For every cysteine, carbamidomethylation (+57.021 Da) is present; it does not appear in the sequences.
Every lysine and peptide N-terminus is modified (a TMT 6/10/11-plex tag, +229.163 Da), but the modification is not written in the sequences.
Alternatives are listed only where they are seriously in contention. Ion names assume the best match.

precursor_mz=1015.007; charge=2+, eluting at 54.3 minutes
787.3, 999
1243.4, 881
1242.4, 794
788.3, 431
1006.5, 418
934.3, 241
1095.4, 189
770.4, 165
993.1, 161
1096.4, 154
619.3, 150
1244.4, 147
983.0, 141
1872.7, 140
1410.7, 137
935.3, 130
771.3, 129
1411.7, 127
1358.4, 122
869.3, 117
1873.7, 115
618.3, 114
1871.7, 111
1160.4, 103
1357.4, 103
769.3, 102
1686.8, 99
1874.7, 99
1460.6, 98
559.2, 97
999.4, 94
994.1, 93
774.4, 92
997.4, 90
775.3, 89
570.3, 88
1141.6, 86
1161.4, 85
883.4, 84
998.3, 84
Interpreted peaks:
b4: 559.2
b6-18: 769.3
b6-17: 770.4
b6: 787.3
b6 isotope: 788.3
y7: 869.3
b7: 934.3
b7 isotope: 935.3
y8: 998.3
y9: 1095.4
y9 isotope: 1096.4
b9: 1160.4
b9 isotope: 1161.4
y10: 1242.4
y11: 1357.4
Putative peptide: GNGTIDFPEFLTMMAR
Confidence in the match: 80%
Neutral mass: 2027.999 Da

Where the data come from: The material is from Homo sapiens. The sample: material: cultured cells (cell lysate); medium: RPMI with 10% FBS. Protein digestion was performed with trypsin. Mass spectrometer: Orbitrap Fusion Lumos. Fragmentation method: CID. MS2 resolution: low (0.5 m/z tolerance).